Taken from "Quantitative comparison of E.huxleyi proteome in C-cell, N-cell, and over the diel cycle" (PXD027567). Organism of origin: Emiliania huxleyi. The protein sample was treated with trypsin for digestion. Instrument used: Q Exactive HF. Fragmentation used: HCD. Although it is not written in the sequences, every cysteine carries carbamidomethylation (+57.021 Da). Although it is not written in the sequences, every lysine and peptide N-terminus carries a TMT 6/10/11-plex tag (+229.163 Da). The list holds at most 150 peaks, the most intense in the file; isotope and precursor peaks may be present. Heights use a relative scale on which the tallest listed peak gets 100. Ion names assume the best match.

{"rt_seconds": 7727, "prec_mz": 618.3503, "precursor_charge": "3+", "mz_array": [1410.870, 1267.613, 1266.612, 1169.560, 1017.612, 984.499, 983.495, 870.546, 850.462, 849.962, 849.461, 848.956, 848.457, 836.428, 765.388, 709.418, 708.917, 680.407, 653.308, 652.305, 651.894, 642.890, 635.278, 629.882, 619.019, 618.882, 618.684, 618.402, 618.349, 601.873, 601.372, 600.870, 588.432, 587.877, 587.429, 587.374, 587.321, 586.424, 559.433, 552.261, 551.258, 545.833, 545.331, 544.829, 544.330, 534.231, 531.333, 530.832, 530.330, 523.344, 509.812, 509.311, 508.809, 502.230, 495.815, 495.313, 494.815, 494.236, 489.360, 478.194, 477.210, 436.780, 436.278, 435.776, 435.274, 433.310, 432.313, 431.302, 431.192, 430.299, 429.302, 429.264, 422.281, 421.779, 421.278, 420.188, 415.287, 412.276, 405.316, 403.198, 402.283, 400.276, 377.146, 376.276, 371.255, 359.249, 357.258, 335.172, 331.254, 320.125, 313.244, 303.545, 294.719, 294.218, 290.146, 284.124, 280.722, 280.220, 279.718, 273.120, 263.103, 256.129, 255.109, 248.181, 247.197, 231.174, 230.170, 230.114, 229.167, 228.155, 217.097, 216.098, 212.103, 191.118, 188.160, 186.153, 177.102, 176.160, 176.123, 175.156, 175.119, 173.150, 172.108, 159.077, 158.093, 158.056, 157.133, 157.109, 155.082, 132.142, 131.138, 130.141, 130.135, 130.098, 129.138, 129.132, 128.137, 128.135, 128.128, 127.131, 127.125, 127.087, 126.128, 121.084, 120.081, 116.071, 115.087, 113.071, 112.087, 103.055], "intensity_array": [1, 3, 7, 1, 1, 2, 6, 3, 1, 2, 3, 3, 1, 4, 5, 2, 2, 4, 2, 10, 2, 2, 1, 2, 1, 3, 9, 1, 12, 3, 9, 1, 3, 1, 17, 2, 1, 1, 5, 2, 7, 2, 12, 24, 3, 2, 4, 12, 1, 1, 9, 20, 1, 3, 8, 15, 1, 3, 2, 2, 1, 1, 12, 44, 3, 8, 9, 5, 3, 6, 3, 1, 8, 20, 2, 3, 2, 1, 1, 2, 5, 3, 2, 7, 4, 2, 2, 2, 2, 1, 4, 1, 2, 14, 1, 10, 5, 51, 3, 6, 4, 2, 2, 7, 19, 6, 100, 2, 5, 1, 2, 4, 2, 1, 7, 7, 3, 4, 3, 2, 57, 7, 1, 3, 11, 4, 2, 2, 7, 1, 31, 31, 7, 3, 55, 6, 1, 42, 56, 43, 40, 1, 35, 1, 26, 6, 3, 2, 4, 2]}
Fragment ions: immonium R-NH3 = 112.087, immonium F = 120.081, immonium F iso1 = 121.084, reporter ion = 126.128, internal-PG-CO = 127.087, reporter ion = 127.125, reporter ion = 127.131, reporter ion = 128.128, reporter ion = 128.135, reporter ion = 128.137, reporter ion = 129.132, reporter ion = 129.138, reporter ion = 130.135, reporter ion = 130.141, reporter ion = 131.138, reporter ion iso1 = 132.142, internal-PG = 155.082, y1-H2O+ = 157.109, y1-NH3+ = 158.093, internal-TG = 159.077, y1+ = 175.119, y1+ iso1 = 176.123, internal-TGG = 216.098, whole tag = 230.170, whole tag iso1 = 231.174, internal-FD = 263.103, y2-NH3+ = 273.120, internal-PGE = 284.124, y2+ = 290.146, b1++ = 294.218, b1++ iso1 = 294.719, internal-GFD = 320.125, b3++ = 371.255, internal-GGFD = 377.146, y3-NH3+ = 420.188, internal-PGEF = 431.192, b4++ = 435.776, b4++ iso1 = 436.278, b4++ iso2 = 436.780, y4-NH3+ = 477.210, y4+ = 494.236, internal-PGEFA = 502.230, b5++ = 509.311, b5++ iso1 = 509.812, y5-NH3+ = 534.231, b6++ = 544.829, b6++ iso1 = 545.331, b6++ iso2 = 545.833, y5+ = 551.258, y5+ iso1 = 552.261, a1+ = 559.433, b1+ = 587.429, b1+ iso1 = 588.432, b7++ = 601.372, b7++ iso1 = 601.873, precursor+++ = 618.349, precursor+++ iso1 = 618.684, precursor+++ iso2 = 619.019, y6-NH3+ = 635.278, b8-H2O++ = 642.890, b8++ = 651.894, y6+ = 652.305, y6+ iso1 = 653.308, b9++ = 680.407, b10++ = 708.917, b10++ iso1 = 709.418, y7+ = 765.388, y8+ = 836.428, b4+ = 870.546, y9+ = 983.495, y9+ iso1 = 984.499, b5+ = 1017.612, y11+ = 1169.560, y12+ = 1266.612, y12+ iso1 = 1267.613
Likeliest peptide: KPGEFALTGGFDR
Estimated probability: 99%
Modifications: only the fixed ones
Calculated mass: 1852.0249 Da
Precursor mass error: +2.3 ppm
Backbone bonds with an ion: 12 of 12
Precursor neutral mass: 1852.029 Da
Order not fixed by the main ion series: none